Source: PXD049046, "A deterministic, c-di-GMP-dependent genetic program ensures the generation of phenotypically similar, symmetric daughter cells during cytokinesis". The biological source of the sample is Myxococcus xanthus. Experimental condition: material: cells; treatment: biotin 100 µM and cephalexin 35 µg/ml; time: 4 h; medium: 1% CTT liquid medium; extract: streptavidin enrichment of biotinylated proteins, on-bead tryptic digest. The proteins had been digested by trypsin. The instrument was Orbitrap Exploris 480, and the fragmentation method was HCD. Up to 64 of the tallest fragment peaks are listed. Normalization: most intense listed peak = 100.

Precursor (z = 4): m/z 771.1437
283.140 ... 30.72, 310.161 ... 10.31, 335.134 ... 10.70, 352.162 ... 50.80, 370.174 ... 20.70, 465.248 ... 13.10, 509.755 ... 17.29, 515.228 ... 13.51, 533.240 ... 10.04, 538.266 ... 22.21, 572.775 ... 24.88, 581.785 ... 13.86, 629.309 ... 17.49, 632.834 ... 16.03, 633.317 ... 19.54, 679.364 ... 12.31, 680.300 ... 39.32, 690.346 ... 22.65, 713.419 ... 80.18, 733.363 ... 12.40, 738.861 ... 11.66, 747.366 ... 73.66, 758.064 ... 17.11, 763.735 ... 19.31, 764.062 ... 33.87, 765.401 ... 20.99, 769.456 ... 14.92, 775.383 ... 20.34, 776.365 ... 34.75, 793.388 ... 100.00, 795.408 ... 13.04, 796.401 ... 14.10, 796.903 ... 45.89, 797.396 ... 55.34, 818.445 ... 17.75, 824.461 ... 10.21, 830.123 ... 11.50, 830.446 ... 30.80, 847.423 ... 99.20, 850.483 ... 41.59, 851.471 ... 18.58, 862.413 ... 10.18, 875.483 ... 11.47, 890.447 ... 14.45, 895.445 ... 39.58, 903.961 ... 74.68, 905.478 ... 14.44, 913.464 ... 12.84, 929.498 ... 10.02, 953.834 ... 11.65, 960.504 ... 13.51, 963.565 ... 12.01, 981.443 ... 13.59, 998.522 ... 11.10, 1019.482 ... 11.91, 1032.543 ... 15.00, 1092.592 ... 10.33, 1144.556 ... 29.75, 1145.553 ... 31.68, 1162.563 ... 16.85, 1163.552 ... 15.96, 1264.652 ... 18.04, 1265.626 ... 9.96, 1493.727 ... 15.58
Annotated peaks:
- 793.39: b7
- 847.42: y16^2
- 713.42: y7
- 903.96: y17^2
- 747.37: y14^2
- 352.16: b4-H2O
- 796.90: y15^2
- 850.48: y8
- 895.45: y17-NH3^2
- 680.30: b6
- 776.37: b7-NH3
- 1145.55: b11-H2O 13C
- 283.14: b3
- 1144.56: b11-H2O
- 690.35: y13^2
- 370.17: b4
- 775.38: b7-H2O
- 763.74: y22^3
- 1264.65: y12
- 1162.56: b11
- 632.83: y12^2
- 1493.73: y14
- 1032.54: y20^2
- 890.45: b8
- 515.23: b5-H2O
- 960.50: y18^2
- 963.57: y9
- 738.86: y14-NH3^2
- 1092.59: y10
- 533.24: b5
Interpretation: NPASYFLPQGSIITVNDGDEIHPGEVIAK (95%)
Modified residues: none
Formula: C138H213N35O45
Calculated monoisotopic mass: 3080.5455 Da
Bond coverage: 18 of 28
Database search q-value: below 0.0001
Source protein: DNA-directed RNA polymerase subunit beta' (rpoC, Q1D7U2)
Protein's organism: Myxococcus xanthus
Observed mass: 3080.546 Da
Order taken from the database: N1-A3, G10-S11, G18-D19, P23-K29